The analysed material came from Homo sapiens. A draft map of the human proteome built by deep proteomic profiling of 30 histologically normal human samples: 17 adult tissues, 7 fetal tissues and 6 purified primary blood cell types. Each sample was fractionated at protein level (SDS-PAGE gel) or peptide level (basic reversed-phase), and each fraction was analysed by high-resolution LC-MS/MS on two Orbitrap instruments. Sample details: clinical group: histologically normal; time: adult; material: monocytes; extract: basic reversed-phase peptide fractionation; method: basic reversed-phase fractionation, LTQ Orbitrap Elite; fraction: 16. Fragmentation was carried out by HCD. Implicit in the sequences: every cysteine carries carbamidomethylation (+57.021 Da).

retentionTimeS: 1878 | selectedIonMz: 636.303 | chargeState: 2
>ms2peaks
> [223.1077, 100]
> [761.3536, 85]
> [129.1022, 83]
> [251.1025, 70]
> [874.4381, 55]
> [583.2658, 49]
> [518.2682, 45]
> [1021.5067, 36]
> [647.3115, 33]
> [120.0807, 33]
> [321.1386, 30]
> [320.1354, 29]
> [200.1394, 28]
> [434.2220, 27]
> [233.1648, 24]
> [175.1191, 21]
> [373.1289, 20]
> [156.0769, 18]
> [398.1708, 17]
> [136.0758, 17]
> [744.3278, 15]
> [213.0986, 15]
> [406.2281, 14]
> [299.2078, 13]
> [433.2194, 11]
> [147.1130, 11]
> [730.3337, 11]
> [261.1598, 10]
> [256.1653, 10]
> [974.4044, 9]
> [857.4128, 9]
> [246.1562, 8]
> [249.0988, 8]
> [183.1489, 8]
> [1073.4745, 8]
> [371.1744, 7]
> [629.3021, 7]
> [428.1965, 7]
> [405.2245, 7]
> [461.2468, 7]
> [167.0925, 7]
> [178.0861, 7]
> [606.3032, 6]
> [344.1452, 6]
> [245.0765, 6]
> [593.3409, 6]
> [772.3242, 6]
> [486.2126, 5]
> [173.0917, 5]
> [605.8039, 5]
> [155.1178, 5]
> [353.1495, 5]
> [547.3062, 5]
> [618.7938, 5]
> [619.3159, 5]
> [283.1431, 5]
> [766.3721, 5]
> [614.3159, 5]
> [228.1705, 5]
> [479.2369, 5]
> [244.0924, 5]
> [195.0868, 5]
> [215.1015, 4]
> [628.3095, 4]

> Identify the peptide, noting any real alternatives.
SYFLNEGSQAR (99%)

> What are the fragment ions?
immonium F	120.08
immonium Y	136.08
y1	175.12
a2	223.11
internal FL-CO	233.16
internal NE	244.09
y2	246.16
b2	251.10
internal FL	261.16
b3	398.17
y4	461.25
y5	518.27
y6-H2O	629.30
y6	647.31
y7-NH3	744.33
y7	761.35
y8-NH3	857.41
y8	874.44
y9	1021.51

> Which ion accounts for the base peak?
m/z 223.1077 represents a2, namely the first 2 residues (SY), charge 1+, minus CO.

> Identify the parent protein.
Ribonuclease H2 subunit A (RNASEH2A, O75792), residues 270 to 280.

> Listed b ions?
b2 and b3.

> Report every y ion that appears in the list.
y1, y2, y4, y5, y6, y7, y8 and y9.